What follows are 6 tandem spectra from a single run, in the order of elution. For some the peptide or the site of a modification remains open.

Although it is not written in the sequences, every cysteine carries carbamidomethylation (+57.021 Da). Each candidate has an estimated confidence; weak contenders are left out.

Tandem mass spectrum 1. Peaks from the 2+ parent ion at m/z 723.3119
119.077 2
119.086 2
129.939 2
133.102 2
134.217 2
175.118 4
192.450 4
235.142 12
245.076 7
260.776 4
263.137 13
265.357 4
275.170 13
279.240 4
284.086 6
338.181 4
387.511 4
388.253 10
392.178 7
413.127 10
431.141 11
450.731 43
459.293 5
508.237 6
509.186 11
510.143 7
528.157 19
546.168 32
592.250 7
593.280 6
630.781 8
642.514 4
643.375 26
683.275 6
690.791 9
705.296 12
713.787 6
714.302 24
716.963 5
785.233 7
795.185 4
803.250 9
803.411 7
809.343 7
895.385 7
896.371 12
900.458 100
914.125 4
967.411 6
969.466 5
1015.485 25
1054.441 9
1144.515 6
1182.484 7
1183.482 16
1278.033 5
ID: EGDEDPCPSALGAK
Probability: 99%
Calculated mass: 1444.6140 Da | Precursor neutral mass: 1444.609 Da | Order not fixed by the main ion series: E1-D3, P8-S9, G12-K14
Assigned peaks:
y9: 900.46
y9++: 450.73
b5: 546.17
y7: 643.38
y10: 1015.49
prec-H2O++: 714.30
b5-H2O: 528.16
y3: 275.17
b4: 431.14
y4: 388.25
b4-H2O: 413.13
b7: 803.25
y8: 803.41
internal DE: 245.08
b7-H2O: 785.23
y11: 1144.52
b3-H2O: 284.09
y5: 459.29

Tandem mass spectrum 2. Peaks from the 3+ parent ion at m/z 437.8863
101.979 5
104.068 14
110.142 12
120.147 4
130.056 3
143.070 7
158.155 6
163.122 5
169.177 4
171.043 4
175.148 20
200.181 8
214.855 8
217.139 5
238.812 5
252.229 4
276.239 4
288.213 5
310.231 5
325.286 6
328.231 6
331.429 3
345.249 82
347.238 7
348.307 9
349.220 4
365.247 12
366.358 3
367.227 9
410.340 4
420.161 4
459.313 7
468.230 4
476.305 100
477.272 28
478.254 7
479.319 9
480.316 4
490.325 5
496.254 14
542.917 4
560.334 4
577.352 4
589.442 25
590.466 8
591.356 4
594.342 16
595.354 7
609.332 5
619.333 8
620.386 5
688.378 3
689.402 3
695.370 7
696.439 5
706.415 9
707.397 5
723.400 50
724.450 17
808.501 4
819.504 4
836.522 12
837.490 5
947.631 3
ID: NIHNDELMGIR
Probability: 60%
Precursor neutral mass: 1310.637 Da
Assigned peaks: nothing assigned

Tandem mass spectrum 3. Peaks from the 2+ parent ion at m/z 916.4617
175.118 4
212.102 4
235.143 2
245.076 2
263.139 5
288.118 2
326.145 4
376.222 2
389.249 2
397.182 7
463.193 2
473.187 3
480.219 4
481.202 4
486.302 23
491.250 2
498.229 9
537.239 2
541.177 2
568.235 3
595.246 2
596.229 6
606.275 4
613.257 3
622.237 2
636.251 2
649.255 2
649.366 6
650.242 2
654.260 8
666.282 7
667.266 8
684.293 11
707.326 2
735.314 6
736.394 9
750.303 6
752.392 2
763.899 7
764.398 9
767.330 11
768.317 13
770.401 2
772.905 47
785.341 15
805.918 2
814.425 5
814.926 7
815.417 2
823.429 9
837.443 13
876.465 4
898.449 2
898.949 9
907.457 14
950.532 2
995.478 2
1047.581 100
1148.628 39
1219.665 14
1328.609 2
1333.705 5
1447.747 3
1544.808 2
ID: ADTPNNATPITSYPTLR
Probability: 99%
Calculated mass: 1830.9112 Da | Precursor neutral mass: 1830.909 Da | Order not fixed by the main ion series: A1-D2, T15-L16
Assigned peaks:
y9: 1047.58
y14++: 772.91
y10: 1148.63
y4: 486.30
b8: 785.34
y11: 1219.67
prec-H2O++: 907.46
y7: 837.44
b8-NH3: 768.32
b8-H2O: 767.33
b7: 684.29
y14-NH3++: 764.40
y15++: 823.43
internal PNNAT: 498.23
y6: 736.39
b7-NH3: 667.27
y15-H2O++ iso1: 814.93
y14-H2O++: 763.90
b7-H2O: 666.28
internal PNNA: 397.18
y5: 649.37
b6-NH3: 596.23
y15-H2O++: 814.43
y12: 1333.71
internal PN: 212.10
y1: 175.12
b5-H2O: 481.20
internal PNN: 326.15
b6: 613.26
y13: 1447.75
b6-H2O: 595.25
b13-H2O: 1328.61
b10: 995.48
y14: 1544.81
b3: 288.12
y3: 389.25
y8: 950.53

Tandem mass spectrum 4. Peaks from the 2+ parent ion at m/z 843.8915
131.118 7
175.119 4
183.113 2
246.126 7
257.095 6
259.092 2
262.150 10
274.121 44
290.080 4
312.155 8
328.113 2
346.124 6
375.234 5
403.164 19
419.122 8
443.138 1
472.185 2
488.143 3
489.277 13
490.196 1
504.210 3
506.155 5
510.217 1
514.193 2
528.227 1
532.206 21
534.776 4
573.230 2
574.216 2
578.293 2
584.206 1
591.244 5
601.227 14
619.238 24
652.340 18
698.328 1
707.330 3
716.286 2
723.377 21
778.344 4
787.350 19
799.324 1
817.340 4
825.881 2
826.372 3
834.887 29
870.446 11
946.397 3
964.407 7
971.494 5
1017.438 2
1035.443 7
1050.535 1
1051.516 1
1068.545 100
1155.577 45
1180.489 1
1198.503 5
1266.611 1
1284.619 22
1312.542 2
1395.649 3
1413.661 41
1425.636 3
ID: LCEESPTFAYNLSR
Probability: 99%
Calculated mass: 1685.7719 Da | Precursor neutral mass: 1685.768 Da | Order not fixed by the main ion series: none
Assigned peaks:
y9: 1068.55
y10: 1155.58
b2: 274.12
y12: 1413.66
prec-H2O++: 834.89
b5: 619.24
y11: 1284.62
b4: 532.21
y6: 723.38
b3: 403.16
y13++: 787.35
y5: 652.34
b5-H2O: 601.23
y4: 489.28
y7: 870.45
y2: 262.15
internal CEE: 419.12
a2: 246.13
b8: 964.41
b9: 1035.44
internal EES: 346.12
y8: 971.49
a5: 591.24
y3: 375.23
internal CEES: 506.16
b10: 1198.50
internal CE: 290.08
y13-H2O++: 778.34
b7: 817.34
y1: 175.12
y9++: 534.78
y12++: 707.33
a4: 504.21
b12: 1425.64
b8-H2O: 946.40
y12-H2O: 1395.65
internal EE: 259.09
y10++: 578.29
b4-H2O: 514.19
b11: 1312.54
internal EES-H2O: 328.11
b9-H2O: 1017.44
b6: 716.29
y12-H2O++: 698.33
b7-H2O: 799.32
b10-H2O: 1180.49
y9-H2O: 1050.54
y11-H2O: 1266.61
y9-NH3: 1051.52

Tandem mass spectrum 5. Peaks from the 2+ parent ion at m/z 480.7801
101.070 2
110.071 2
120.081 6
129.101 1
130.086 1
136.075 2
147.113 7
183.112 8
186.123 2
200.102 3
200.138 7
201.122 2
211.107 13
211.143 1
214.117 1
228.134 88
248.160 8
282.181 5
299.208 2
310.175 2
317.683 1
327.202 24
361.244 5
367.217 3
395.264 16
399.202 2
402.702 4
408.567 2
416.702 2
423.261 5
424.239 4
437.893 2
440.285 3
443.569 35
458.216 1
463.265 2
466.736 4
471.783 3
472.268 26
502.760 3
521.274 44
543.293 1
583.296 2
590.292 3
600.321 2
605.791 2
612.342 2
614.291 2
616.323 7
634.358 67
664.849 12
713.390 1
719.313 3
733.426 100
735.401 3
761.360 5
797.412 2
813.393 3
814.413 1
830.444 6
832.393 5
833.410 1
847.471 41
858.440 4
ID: LNVLCLTK
Probability: 99%
Calculated mass: 959.5474 Da | Precursor neutral mass: 959.546 Da | Order not fixed by the main ion series: none
Assigned peaks:
y6: 733.43
b2: 228.13
y5: 634.36
y4: 521.27
y7: 847.47
prec-NH3++: 472.27
b3: 327.20
b2-NH3: 211.11
y2: 248.16
a2: 200.14
y1: 147.11
y7-NH3: 830.44
y3: 361.24
b4-NH3: 423.26
y7++: 424.24
y6++: 367.22
b4: 440.29
b3-NH3: 310.18
b5: 600.32
a3: 299.21
b5-NH3: 583.30
internal NV-CO: 186.12
internal NV: 214.12
y1-H2O: 129.10
y1-NH3: 130.09
y5++: 317.68

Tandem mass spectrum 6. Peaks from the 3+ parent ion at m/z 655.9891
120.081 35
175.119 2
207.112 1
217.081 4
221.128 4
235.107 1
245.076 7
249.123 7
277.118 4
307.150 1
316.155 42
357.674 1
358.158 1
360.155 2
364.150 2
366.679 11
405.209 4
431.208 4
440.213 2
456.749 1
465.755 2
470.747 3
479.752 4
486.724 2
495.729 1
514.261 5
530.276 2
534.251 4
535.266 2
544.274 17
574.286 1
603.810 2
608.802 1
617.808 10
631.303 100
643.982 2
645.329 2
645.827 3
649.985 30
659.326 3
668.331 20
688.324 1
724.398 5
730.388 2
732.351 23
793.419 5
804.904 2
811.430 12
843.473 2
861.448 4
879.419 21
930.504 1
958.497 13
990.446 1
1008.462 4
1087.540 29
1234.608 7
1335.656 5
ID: DEIRPLSFEFTPETER
Probability: 99%
Calculated mass: 1964.9480 Da | Precursor neutral mass: 1964.945 Da | Order not fixed by the main ion series: D1-E2, P5-L6, T14-E15
Assigned peaks:
y5: 631.30
y5++: 316.16
F immonium: 120.08
prec-H2O+++: 649.99
b9: 1087.54
y6: 732.35
y7: 879.42
b11++: 668.33
b9++: 544.27
b8: 958.50
b7: 811.43
y6++: 366.68
b10++: 617.81
b10: 1234.61
b2: 245.08
b4-NH3++: 249.12
b11: 1335.66
b4: 514.26
b6: 724.40
b7-H2O: 793.42
y8: 1008.46
internal FE: 277.12
y3: 405.21
y14++: 861.45
y4: 534.25
y7-H2O++: 431.21
b8++: 479.75
a2: 217.08
b8-H2O++: 470.75
b11-H2O++: 659.33
y13++: 804.90
y1: 175.12
y7++: 440.21
internal SFE: 364.15
b9-H2O++: 535.27
y8-H2O: 990.45
internal PLSFE: 574.29
a8: 930.50
y8-H2O++: 495.73
internal SF-CO: 207.11
y5-H2O++: 307.15
b10-H2O++: 608.80
y6-H2O++: 357.67
b3: 358.16
internal SF: 235.11

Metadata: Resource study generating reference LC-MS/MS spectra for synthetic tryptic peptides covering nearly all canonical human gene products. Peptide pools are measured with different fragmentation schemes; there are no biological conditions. Experimental condition: run type: standard. Precursors were fragmented using HCD. Origin: chemical peptide synthesis.